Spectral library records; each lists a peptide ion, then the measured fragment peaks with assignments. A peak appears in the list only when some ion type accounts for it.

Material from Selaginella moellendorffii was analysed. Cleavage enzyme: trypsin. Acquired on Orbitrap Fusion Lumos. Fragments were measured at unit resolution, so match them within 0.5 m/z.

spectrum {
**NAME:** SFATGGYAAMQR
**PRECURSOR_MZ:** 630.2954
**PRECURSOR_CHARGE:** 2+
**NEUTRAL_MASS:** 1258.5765
Peak m/z,INTENSITY,Ion
407.2,10,b4
434.4,14,y3
505.4,16,y4
513.4,23,y10^2
576.4,25,y5
621.3,100,p-H2O^2
739.5,11,y6
796.5,16,y7
826.6,17,b9
853.6,43,y8
854.6,14,y8+i
954.7,25,y9
955.7,10,y9+i
1025.8,15,y10
}
Estimated probability: 99%